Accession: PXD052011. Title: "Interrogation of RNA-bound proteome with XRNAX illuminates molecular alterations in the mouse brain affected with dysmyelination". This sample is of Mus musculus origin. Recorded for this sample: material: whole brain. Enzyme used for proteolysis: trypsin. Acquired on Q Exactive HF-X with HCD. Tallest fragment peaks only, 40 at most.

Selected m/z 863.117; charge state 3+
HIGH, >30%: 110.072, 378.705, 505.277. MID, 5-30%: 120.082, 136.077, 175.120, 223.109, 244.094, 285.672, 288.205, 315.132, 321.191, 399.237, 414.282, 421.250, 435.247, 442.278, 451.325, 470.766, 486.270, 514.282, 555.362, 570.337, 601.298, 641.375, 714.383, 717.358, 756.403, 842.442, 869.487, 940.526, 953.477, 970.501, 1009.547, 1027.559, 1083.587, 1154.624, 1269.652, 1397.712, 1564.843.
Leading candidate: [TMTpro]-HQADIASYQDAIQQLDSE[Dehydrated]LR
Match confidence: 70%
Alternatives: [TMTpro]-HQADIASYQDAIQQLDS[Dehydrated]ELR 20%
Protein match: Neurofilament heavy polypeptide (Nefh, P19246)
Location: 351-370
Explained peaks, assuming the first: 175.120 (y1); 288.205 (y2); 399.237 (y3); 486.270 (y4); 601.298 (y5); 714.383 (y6); 842.442 (y7); 970.501 (y8); 1083.587 (y9); 1154.624 (y10); 1269.652 (y11); 1397.712 (y12); 442.278 (b1); 570.337 (b2); 285.672 (b2^2); 641.375 (b3); 321.191 (b3^2); 756.403 (b4); 378.705 (b4^2); 869.487 (b5); 435.247 (b5^2); 940.526 (b6); 470.766 (b6^2); 1027.559 (b7); 514.282 (b7^2); 717.358 (b10^2); 953.477 (y8-17); 1009.547 (b7-18); 505.277 (b7-18^2); 414.282 (a1); 244.094 (internal QD); 315.132 (internal QAD); 110.072 (imm(H)); 136.077 (imm(Y))